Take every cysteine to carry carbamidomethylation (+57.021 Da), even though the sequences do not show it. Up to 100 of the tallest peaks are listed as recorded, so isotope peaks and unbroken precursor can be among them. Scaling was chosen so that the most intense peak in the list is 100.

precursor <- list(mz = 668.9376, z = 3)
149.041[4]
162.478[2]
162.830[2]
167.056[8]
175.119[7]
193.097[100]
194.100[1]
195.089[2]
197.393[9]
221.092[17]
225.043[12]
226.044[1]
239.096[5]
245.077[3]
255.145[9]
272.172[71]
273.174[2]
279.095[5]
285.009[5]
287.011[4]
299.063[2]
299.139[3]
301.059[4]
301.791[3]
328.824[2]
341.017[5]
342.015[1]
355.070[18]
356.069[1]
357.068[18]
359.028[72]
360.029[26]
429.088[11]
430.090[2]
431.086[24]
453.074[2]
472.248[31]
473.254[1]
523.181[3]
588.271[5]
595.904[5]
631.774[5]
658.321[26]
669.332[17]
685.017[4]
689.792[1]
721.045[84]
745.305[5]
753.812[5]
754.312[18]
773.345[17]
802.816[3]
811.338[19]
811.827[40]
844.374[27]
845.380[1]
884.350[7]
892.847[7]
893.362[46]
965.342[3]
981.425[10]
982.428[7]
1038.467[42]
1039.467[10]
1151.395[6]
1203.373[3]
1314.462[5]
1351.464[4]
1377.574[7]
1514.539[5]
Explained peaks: 175.119 [y1 +R], 272.172 [y2 +P], 472.248 [y4 +AQ[Deamidated]], 658.321 [y6 +AD], 773.345 [y7 +D], 844.374 [y8 +A], 981.425 [y9 +H], 1038.467 [y10 +G], 588.271 [y11(2+) +H], 631.774 [y12(2+) +S], 1377.574 [y13 +D], 753.812 [y14(2+) +E], 811.338 [y15(2+) +D], 892.847 [y16(2+) +Y], 221.092 [b2 +GY], 255.145 [y2-17], 745.305 [y14-17(2+)], 802.816 [y15-17(2+)], 884.350 [y16-17(2+)], 193.097 [a2], 195.089 [internal HG], 245.077 [internal DE], 279.095 [internal YD], 194.100 [a2 isotope], 273.174 [y2 isotope], 473.254 [y4 isotope], 845.380 [y8 isotope], 982.428 [y9 isotope], 1039.467 [y10 isotope]
First choice: GYYDEDSHGHADADAQ[Deamidated]PR
Assignment confidence: 98%
Molecular formula: C83H113N25O34; Calculated mass: 2003.7882 Da; Precursor mass error: +1.4 ppm; Backbone bonds with an ion: 14 of 17; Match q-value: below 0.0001; From protein: Translation elongation factor IF5A C-terminal domain-containing protein (SMACR_01601, A0A8S8ZZ67); Residues: 2-19; Neutral mass: 2003.791 Da

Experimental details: Sample from Sordaria macrospora. The sample: strain: R19027 (wild type); genotype: wild type; genome: PRJNA391581; material: mycelium; time: 7 days; medium: BMM liquid medium; method: trypsin digestion, pH 8. Digestion enzyme: trypsin.